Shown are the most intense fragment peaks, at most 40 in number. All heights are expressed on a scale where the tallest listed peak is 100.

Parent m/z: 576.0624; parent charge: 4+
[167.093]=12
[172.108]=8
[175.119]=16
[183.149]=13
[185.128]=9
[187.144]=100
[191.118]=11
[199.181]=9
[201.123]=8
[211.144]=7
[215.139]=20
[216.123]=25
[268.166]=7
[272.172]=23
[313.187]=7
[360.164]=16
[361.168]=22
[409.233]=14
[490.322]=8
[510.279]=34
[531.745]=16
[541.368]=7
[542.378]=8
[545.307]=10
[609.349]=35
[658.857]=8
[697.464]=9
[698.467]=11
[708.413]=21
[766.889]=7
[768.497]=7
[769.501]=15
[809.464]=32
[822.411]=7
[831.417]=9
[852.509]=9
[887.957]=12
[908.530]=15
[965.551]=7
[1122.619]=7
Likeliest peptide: TLQALLESEH[+57.0215]DVVTVVTHPR
Confidence in the match: high
Competing matches: none close
Modifications: carbamidomethylation on H10
Elemental formula: C100H165N29O33
Calculated monoisotopic mass: 2300.2125 Da
Bond coverage: 14 of 19
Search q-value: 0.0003
Measured neutral mass: 2300.220 Da
Peak identities: 187.144 = a2, 609.349 = y5, 510.279 = y4, 809.464 = y7, 272.172 = y2, 708.413 = y6, 215.139 = b2, 175.119 = y1, 908.530 = y8, 409.233 = y3, 887.957 = y15^2, 185.128 = internal AL, 831.417 = y14^2, 658.857 = y11^2, 201.123 = internal VT, 1122.619 = y10, 313.187 = internal LQA, 766.889 = y13^2, 822.411 = y14-18^2

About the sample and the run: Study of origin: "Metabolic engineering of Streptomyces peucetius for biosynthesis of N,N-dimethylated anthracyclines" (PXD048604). Origin (species): Streptomyces peucetius subsp. caesius. The digest was prepared with trypsin. Fragmentation: HCD; instrument: Q Exactive HF.